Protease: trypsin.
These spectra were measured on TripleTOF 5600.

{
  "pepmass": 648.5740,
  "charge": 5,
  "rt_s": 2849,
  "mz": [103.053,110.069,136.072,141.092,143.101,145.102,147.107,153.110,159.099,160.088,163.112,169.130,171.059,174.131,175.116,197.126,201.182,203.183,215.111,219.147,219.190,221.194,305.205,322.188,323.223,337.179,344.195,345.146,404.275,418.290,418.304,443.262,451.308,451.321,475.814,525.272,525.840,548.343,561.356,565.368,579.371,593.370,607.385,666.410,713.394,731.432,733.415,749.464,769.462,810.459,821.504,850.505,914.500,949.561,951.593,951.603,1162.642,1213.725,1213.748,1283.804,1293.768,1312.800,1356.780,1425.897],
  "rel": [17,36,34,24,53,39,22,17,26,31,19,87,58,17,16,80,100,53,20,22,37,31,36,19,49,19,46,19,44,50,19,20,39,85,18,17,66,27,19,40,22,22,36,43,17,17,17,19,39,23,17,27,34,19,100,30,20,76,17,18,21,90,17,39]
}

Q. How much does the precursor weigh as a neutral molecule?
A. 3237.834 Da, calculated as (m/z − 1.00728) × 5.

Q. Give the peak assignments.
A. 344.20 (PVF internal), 404.28 (b1), 451.32 (y1), 525.84 (b4^2+), 579.37 (y2), 607.39 (b5^2+), 666.41 (y3), 914.50 (y5), 949.56 (y6-CH4SO), 951.60 (b3), 1213.73 (b16^2+), 1213.75 (b5), 1312.80 (b6), 1425.90 (b7)

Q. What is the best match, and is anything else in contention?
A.
1) [iTRAQ8plex]-VK[iTRAQ8plex]DVYVITDQIPVFVTM[Oxidation]SQK[iTRAQ8plex] (prob. 99%)

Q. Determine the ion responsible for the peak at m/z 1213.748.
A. m/z 1213.748, ion b5, the first 5 residues (VKDVY), charge 1+.

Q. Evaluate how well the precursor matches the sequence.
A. Calc. m/z 648.5763, error -3.5 ppm.

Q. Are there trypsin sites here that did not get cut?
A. The chain stayed uncut after K2, which makes 1.